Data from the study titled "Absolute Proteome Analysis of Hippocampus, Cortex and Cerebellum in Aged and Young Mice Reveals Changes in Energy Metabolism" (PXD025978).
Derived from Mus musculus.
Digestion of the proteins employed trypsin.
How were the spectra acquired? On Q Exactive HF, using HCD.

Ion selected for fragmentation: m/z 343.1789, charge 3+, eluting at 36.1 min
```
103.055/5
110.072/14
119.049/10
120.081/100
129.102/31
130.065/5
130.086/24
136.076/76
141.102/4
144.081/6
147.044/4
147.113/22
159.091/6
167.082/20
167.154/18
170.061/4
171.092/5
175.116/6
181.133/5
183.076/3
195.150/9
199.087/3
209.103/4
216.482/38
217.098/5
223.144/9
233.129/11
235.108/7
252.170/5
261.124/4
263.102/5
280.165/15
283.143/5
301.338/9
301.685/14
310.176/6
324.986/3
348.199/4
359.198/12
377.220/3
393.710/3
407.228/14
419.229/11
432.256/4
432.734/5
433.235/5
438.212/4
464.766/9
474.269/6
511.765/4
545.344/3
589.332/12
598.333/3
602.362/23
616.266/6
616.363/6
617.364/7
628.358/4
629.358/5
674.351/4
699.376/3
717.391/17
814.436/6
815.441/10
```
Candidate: YFDGLREK
Confidence: very high
Modified residues: none
Theoretical neutral mass: 1026.5134 Da
Precursor mass error: +1.4 ppm
Matched intensity: 50%
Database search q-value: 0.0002
Observed mass: 1026.515 Da
Order not shown by the fragments: R6-E7
Interpreted peaks:
- 147.113: y1
- 432.256: y3
- 545.344: y4
- 602.362: y5
- 301.685: y5++
- 717.391: y6
- 359.198: y6++
- 432.734: y7++
- 129.102: y1-H2O
- 130.086: y1-NH3
- 699.376: y6-H2O
- 283.143: a2
- 235.108: internal FD-CO
- 263.102: internal FD
- 120.081: imm F
- 136.076: imm Y
- 433.235: y7++ isotope